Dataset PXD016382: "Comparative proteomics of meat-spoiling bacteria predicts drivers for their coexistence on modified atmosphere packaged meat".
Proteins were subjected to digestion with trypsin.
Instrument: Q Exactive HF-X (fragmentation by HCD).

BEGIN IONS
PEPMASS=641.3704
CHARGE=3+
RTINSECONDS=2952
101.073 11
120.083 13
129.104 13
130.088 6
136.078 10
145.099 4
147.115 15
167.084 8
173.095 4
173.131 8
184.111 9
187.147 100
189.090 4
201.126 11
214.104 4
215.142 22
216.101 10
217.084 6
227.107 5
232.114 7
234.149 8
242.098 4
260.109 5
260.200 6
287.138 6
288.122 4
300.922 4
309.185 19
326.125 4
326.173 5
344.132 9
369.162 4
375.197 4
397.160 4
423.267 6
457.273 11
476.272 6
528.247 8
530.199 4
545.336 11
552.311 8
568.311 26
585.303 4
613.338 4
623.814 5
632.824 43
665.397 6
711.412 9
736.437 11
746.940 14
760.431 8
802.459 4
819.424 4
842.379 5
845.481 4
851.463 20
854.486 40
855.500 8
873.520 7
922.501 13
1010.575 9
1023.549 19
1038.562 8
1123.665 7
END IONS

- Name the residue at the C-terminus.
  Lysine [K].

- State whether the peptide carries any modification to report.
  Negative.

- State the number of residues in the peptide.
  Its length is 18 residues.

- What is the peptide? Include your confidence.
  1) TISQAAQVLHLSQPTLSK (confidence 0.99)

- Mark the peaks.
  101.07	Q immonium
129.10	y1-H2O
130.09	y1-NH3
147.12	y1
187.15	a2
215.14	b2
234.15	y2
287.14	int SQA
545.34	y5
746.94	y14^2
760.43	y7
802.46	y15-NH3^2
845.48	y16-H2O^2
854.49	y16^2
855.50	y8-H2O
873.52	y8
1010.58	y9
1123.67	y10

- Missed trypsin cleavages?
  No, none.